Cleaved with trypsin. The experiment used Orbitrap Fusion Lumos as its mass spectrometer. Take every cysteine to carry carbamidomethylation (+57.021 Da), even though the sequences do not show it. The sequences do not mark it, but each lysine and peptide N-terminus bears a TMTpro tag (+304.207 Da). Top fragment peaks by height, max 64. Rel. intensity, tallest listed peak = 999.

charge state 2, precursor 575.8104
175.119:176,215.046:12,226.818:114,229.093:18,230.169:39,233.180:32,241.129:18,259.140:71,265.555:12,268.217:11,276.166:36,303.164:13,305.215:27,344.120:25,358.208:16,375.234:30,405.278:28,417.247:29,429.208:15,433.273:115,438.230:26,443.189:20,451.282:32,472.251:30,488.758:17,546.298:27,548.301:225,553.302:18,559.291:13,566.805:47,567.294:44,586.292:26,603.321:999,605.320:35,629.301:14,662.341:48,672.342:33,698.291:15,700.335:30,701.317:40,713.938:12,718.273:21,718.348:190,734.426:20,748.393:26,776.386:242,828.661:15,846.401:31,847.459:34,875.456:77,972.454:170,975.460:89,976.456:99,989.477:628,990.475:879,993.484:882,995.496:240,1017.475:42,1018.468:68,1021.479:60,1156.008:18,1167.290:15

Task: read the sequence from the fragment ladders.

Neutral precursor mass: 1149.606 Da, from m/z 575.8104 at charge 2+.

y series read C-terminus first; origin at water plus a proton (19.018):
y1 175.119: +156.101 = R
y2 276.166: +101.047 = T
y3 375.234: +99.068 = V
y5 546.298: +171.064 = maybe G + N; order not shown
y6 603.321: +57.023 = G
y7 718.348: +115.027 = tentatively D
Last y ion to whole peptide (MH+): 432.27 = Q with the terminal +304.21

b ions read from the N-terminal end; the starting point is a proton (1.007):
b1 433.273: +432.266 = Q with the terminal +304.21
b2 548.301: +115.028 = tentatively D
b3 605.320: +57.019 = G
b4 662.341: +57.021 = G
b5 776.386: +114.045 = N
b6 875.456: +99.070 = V
Mass difference, last b ion to MH+ minus H2O: 257.15 = maybe R + T; order not shown

The steps fix Q(115.028 Da)GGNVTR, where a mass stands for residues that they leave open.

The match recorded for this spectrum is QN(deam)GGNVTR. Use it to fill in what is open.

N(deam) accounts for the 115.028 gap (calc. 115.027).
Its calculated mass is 1149.606 Da, and the precursor gives 1149.606.

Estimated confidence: high, 99%
Annotated peaks:
175.12 y1
276.17 y2
375.23 y3
546.30 y5
603.32 y6
718.35 y7
433.27 b1
548.30 b2
605.32 b3
662.34 b4
776.39 b5
875.46 b6
259.14 y2-NH3
358.21 y3-NH3
472.25 y4-NH3
586.29 y6-NH3
700.34 y7-H2O
701.32 y7-NH3
405.28 a1
748.39 a5
847.46 a6
566.81 p-H2O²⁺
567.29 p-NH3²⁺
229.09 internal GGN
344.12 internal N(deam)GGN
305.22 intact tag